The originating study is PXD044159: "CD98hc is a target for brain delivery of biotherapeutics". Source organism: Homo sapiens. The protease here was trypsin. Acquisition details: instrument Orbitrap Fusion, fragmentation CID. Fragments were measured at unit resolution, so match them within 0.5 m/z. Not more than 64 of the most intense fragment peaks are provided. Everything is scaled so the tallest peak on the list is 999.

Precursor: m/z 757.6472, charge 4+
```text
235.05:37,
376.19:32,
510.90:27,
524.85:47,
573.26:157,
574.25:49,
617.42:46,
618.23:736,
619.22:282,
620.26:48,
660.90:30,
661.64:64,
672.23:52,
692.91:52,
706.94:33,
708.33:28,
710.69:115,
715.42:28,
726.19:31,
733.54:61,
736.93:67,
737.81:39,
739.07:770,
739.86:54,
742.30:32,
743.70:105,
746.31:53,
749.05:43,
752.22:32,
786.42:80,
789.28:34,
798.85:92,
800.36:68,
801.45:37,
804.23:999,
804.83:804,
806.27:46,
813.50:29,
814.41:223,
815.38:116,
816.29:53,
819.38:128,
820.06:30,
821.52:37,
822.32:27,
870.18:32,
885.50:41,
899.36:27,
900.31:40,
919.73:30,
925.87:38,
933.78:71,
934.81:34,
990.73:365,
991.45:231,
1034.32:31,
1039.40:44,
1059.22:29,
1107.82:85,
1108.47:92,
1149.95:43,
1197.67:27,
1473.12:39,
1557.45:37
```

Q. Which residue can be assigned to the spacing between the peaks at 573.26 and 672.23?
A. Peak-to-peak difference 98.97; matches valine (V), residue mass 99.07.

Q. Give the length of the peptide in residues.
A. Number of residues: 25.

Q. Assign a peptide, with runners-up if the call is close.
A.
* (tmt)-C(cam)LDPVPHPINFGGPHNFVQVPGFPR (0.99)

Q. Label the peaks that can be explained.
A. b7²⁺ at 524.85; y5 at 573.26; y5+i at 574.25; b3 at 618.23; b3+i at 619.22; y6 at 672.23; b17³⁺ at 710.69; b4 at 715.42; y20³⁺ at 739.07; b18³⁺ at 743.70; y7 at 800.36; y7+i at 801.45; y22³⁺ at 804.23; b5 at 814.41; b5+i at 815.38; b20³⁺ or y15-H2O²⁺ at 819.38; y16²⁺ at 885.50; y8 at 899.36; y18²⁺ at 990.73; b16²⁺ at 991.45; y19²⁺ at 1059.22; y20²⁺ at 1107.82